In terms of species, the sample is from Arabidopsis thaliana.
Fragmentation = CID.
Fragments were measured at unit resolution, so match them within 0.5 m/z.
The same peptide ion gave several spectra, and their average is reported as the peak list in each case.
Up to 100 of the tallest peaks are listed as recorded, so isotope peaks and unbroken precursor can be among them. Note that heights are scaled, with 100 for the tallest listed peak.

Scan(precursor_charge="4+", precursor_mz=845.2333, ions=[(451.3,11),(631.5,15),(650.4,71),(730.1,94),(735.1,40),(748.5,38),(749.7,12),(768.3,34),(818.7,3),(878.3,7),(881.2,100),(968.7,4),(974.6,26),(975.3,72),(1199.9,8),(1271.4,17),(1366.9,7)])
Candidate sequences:
1. [iTRAQ8plex]-VLEFISDFGRPTAPLPAAIVAC[Carbamidomethyl]VPTK[iTRAQ8plex] - 90%
PTMs: an iTRAQ 8-plex tag on the N-terminus, carbamidomethylation on C22 and an iTRAQ 8-plex tag on K26 | Calculated monoisotopic mass: 3376.9042 Da | Bonds covered: 6 of 25 | Source protein: Stromal processing peptidase, chloroplastic (SPP, Q9FIH8) | Location: 660-685 | Species: Arabidopsis thaliana | Order not shown by the fragments: V1-E3, F4-R10, P11-L15, P16-V20, A21-C22, V23-T25
Peak assignments: y1 at 451.3, y4 at 748.5, y23^2+ at 1366.9, b10^2+ at 735.1, b15^2+ at 974.6, b20^2+ at 1199.9, y3-H2O at 631.5